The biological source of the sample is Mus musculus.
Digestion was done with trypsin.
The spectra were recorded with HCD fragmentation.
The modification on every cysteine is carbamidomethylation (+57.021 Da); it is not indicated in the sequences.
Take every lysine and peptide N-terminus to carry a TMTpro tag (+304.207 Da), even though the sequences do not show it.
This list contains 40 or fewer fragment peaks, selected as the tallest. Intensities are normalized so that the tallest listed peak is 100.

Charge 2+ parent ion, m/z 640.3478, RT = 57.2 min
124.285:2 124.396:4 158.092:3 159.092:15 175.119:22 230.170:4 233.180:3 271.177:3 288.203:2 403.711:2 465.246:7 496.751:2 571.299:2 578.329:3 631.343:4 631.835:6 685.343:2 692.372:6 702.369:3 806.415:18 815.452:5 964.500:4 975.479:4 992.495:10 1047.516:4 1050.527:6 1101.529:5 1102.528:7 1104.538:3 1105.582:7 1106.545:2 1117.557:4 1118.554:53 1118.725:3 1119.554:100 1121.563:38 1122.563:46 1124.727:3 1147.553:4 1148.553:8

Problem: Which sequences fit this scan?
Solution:
1. CLNNWLR [firm]

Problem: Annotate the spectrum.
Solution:
  158.092 y(1)-NH3
  159.092 imm(W)
  175.119 y(1)
  271.177 y(2)-NH3
  288.203 y(2)
  465.246 b(1)
  571.299 y(4)-NH3
  578.329 b(2)
  631.343 precursor-H2O++
  631.835 precursor-NH3++
  685.343 y(5)-NH3
  692.372 b(3)
  702.369 y(5)
  806.415 b(4)
  815.452 y(6)
  964.500 a(5)
  992.495 b(5)
  1105.582 b(6)